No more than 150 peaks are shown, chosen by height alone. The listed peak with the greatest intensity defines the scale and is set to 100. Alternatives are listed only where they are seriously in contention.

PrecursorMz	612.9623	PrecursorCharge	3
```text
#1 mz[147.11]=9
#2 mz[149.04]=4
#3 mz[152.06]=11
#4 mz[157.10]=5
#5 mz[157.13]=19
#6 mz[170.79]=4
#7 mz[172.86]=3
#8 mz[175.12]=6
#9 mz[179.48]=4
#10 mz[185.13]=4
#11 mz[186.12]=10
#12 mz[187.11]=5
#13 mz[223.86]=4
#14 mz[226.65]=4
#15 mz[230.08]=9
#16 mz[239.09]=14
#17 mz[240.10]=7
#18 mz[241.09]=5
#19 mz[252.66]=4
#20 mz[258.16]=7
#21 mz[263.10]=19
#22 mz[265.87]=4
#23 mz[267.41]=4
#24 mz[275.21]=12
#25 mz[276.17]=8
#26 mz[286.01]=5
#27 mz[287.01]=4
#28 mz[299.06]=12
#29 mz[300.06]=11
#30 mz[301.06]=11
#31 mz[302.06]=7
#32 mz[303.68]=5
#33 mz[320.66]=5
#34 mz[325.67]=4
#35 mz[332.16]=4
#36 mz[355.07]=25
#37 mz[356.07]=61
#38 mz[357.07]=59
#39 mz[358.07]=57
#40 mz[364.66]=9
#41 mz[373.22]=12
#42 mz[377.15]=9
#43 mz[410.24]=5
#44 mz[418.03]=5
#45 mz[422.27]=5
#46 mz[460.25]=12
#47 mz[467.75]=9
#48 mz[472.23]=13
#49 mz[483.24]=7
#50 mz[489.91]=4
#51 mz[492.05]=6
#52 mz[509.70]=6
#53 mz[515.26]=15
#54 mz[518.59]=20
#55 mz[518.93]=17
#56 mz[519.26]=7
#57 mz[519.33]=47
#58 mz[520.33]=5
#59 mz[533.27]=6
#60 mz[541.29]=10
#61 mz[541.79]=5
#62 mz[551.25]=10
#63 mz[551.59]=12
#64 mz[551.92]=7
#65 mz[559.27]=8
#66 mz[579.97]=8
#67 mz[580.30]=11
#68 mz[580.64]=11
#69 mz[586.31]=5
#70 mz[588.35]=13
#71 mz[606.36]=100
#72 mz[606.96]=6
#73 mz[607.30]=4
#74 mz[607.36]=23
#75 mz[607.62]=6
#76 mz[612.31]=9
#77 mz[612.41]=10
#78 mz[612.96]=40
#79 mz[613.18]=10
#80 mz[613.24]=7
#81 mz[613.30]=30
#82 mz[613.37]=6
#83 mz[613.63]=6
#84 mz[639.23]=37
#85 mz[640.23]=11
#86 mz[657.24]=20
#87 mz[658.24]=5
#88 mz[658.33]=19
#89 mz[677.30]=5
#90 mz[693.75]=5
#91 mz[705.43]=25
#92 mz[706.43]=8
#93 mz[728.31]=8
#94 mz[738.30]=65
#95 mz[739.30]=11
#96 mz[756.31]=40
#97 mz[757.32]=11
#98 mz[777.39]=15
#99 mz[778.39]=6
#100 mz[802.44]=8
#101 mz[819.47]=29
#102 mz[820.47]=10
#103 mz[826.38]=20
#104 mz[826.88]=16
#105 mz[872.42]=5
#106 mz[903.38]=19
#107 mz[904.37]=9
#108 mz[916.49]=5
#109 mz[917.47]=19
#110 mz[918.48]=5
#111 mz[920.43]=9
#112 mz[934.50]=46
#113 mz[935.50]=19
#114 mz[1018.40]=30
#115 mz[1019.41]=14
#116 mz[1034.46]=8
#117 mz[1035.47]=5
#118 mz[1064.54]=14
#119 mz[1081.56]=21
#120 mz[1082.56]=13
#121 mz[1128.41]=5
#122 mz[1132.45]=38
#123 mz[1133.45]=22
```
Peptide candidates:
1) TRT(ph)MSVFDNVSPFKK	0.80
2) T(ph)RTMSVFDNVSPFKK	0.15
The peaks do not settle the modification site.
Precursor neutral mass: 1835.865 Da
Annotation (top candidate):
mz,ion
606.36,y5
738.30,b6-H2O
519.33,y4
934.50,y8
756.31,b6
612.96,p+++
1132.45,b9
639.23,b5-H2O
613.30,p+++ iso1
1018.40,b8
819.47,y7
705.43,y6
607.36,y5 iso1
1133.45,b9 iso1
1081.56,y9
657.24,b5
658.33,b6-H3PO4
935.50,y8 iso1
263.10,int. FD
903.38,b7
917.47,y8-NH3
1019.41,b8 iso1
1064.54,y9-NH3
472.23,b4-H3PO4
588.35,y5-H2O
1082.56,y9 iso1
373.22,int. PFK
275.21,y2
460.25,int. SPFK
580.64,p-H3PO4+++ iso1
640.23,b5-H2O iso1
580.30,p-H3PO4+++
739.30,b6-H2O iso1
757.32,b6 iso1
820.47,y7 iso1
541.29,y9++
230.08,int. DN
920.43,b8-H3PO4
147.11,y1
377.15,int. FDN
467.75,y8++
904.37,b7 iso1
1034.46,b9-H3PO4
802.44,y7-NH3
706.43,y6 iso1
276.17,int. FK
559.27,b5-H3PO4
728.31,a6
258.16,b2
509.70,b8++
607.62,p-H2O+++ iso2
606.96,p-H2O+++
613.63,p+++ iso2
658.24,b5 iso1
541.79,y9++ iso1
520.33,y4 iso1
1035.47,b9-H3PO4 iso1
303.68,y5++
918.48,y8-NH3 iso1
916.49,y8-H2O
187.11,int. SV
410.24,y7++
422.27,y3
332.16,int. SPF
607.30,p-H2O+++ iso1

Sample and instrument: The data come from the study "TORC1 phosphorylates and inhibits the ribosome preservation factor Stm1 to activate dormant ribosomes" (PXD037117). Species in the dataset: Saccharomyces cerevisiae and Homo sapiens. Sample conditions: extract: phosphopeptides (Fe(III)-IMAC enrichment). The measurements were made on Orbitrap Fusion Lumos.